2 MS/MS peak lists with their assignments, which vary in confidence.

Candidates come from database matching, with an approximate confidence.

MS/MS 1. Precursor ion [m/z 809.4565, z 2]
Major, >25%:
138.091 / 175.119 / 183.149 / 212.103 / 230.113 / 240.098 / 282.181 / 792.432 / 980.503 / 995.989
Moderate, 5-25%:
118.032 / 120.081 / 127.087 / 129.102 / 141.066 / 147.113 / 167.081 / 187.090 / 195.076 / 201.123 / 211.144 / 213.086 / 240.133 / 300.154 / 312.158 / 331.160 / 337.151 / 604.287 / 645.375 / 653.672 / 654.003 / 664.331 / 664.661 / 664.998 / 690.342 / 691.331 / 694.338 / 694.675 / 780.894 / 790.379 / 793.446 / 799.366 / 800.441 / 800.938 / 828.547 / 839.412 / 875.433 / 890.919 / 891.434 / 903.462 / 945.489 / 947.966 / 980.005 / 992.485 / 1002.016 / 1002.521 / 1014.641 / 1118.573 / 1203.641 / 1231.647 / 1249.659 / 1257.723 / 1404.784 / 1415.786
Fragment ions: [(175.119, "y1"), (828.547, "y8"), (1014.641, "y10"), (1257.723, "y13"), (1404.784, "y14"), (604.287, "b5"), (790.379, "b7"), (903.462, "b8"), (1118.573, "b11"), (1231.647, "b12"), (800.441, "precursor-H2O(2+)"), (800.938, "precursor-NH3(2+)"), (120.081, "immonium F")]
Best hit: [Carbamidomethyl]-RFGGESVLAGSIIVR
How sure: 0.75
Could also be: another sequence or form (0.25)

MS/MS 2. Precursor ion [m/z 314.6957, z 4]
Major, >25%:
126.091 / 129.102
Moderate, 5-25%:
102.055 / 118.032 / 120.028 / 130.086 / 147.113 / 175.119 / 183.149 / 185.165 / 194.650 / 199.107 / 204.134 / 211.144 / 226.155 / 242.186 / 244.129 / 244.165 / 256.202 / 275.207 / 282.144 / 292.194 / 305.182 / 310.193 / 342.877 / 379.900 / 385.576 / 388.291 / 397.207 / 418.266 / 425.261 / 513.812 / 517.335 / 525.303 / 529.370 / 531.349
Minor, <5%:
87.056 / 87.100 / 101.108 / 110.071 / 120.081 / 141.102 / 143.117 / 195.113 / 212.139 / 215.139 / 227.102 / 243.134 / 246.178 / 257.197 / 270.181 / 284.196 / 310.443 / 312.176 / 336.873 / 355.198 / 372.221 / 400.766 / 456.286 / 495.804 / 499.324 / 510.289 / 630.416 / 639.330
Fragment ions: [(147.113, "y1"), (275.207, "y2"), (388.291, "y3"), (194.650, "y3(2+)"), (517.335, "y4"), (630.416, "y5"), (400.766, "y6(2+)"), (513.812, "y8(2+)"), (342.877, "y8(3+)"), (385.576, "y9(3+)"), (129.102, "y1-H2O"), (130.086, "y1-NH3"), (257.197, "y2-H2O"), (499.324, "y4-H2O"), (456.286, "y7-H2O(2+)"), (212.139, "b2-H2O"), (310.193, "precursor-H2O(4+)"), (355.198, "KPE internal"), (397.207, "PEK[Acetyl] internal"), (510.289, "PEK[Acetyl]L internal"), (525.303, "KPEK[Acetyl] internal"), (639.330, "PEK[Acetyl]LE internal"), (101.108, "immonium K"), (102.055, "immonium E"), (126.091, "immonium K(ac)-NH3"), (143.117, "immonium K(ac)"), (310.443, "precursor-H2O(4+) 13C")]
Best hit: TKPEK[Acetyl]LELKK
How sure: 0.45
Could also be: TKPEK[Acetyl]IEIKK (0.45)
Mass alone cannot separate the I and L versions.

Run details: Recorded for this sample: method: data-dependent acquisition. The proteins were cleaved with trypsin. Fragment ions were generated by HCD.